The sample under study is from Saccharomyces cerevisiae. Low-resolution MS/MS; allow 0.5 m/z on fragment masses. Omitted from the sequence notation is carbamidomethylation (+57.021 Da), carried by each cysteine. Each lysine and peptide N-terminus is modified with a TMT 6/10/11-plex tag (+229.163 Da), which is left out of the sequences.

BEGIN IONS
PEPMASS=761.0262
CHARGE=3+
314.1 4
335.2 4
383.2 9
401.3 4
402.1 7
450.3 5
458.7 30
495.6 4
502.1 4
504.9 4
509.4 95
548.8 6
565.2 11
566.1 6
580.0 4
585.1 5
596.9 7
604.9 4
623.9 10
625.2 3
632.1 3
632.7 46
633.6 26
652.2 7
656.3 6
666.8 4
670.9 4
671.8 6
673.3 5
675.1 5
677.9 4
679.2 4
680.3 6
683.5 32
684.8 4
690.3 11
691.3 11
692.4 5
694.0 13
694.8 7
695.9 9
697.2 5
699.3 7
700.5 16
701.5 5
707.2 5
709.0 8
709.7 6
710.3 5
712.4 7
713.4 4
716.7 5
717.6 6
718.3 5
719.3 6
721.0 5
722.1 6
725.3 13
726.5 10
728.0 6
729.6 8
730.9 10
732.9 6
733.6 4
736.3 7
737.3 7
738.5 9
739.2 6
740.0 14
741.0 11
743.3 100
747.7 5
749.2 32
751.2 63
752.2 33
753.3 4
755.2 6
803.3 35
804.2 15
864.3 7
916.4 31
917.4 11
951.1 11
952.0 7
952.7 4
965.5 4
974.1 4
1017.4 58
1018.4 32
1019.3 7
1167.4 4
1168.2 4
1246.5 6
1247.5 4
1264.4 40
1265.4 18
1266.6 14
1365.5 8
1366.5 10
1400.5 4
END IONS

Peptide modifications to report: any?
No, nothing to report.

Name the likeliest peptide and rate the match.
GTNMGILTPSESLGEDDCR, confident

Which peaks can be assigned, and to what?
mz,ion
335.2,y2
458.7,b7^2
502.1,b3
509.4,b8^2
565.2,y4
623.9,y11-H2O^2
632.7,y11^2
673.3,b5-NH3
683.5,y12^2
690.3,b5
694.0,y5
700.5,b12-H2O^2
709.0,b12^2
730.9,y13-H2O^2
740.0,y13^2
751.2,y6
752.2,y6 13C
803.3,b6
804.2,b6 13C
864.3,y7
916.4,b7 or b16^2
951.1,y8
952.0,y8 13C
1017.4,b8
1018.4,b8 13C
1167.4,y10
1264.4,y11
1265.4,y11 13C
1365.5,y12

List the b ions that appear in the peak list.
b3, b5, b6, b7, b8 and b12.